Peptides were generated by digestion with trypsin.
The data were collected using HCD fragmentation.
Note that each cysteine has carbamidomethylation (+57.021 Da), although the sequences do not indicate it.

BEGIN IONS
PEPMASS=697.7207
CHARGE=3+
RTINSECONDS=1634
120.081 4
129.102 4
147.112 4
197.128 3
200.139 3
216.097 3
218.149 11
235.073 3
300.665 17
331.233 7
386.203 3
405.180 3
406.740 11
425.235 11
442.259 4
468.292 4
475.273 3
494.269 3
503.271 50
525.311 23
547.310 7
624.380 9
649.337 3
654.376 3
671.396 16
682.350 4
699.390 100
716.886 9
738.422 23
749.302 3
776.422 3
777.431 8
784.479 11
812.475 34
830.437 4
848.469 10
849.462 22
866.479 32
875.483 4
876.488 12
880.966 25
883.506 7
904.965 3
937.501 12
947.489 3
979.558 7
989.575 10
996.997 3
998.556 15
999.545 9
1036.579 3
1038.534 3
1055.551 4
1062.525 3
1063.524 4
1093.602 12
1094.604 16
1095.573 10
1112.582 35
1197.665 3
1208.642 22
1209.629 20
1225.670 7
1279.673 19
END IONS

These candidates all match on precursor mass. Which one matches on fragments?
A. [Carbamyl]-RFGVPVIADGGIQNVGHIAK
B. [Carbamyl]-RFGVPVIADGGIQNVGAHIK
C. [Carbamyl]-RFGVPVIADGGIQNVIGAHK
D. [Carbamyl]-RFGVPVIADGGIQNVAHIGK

Answer: A

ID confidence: secure, 99%
Interpreted peaks:
| m/z | ion |
|---|---|
| 147.112 | y1 |
| 218.149 | y2 |
| 331.233 | y3 |
| 468.292 | y4 |
| 525.311 | y5 |
| 624.380 | y6 |
| 738.422 | y7 |
| 866.479 | y8 |
| 979.558 | y9 |
| 1036.579 | y10 |
| 1093.602 | y11 |
| 547.310 | y11++ |
| 1208.642 | y12 |
| 1279.673 | y13 |
| 503.271 | b4 |
| 300.665 | b5++ |
| 699.390 | b6 |
| 812.475 | b7 |
| 406.740 | b7++ |
| 883.506 | b8 |
| 442.259 | b8++ |
| 1055.551 | b10 |
| 1112.582 | b11 |
| 1225.670 | b12 |
| 880.966 | b17++ |
| 937.501 | b18++ |
| 129.102 | y1-H2O |
| 200.139 | y2-H2O |
| 849.462 | y8-NH3 |
| 425.235 | y8-NH3++ |
| 1038.534 | b10-NH3 |
| 475.273 | a4 |
| 671.396 | a6 |
| 784.479 | a7 |
| 1197.665 | a12 |
| 197.128 | internal VP |
| 120.081 | Imm-F |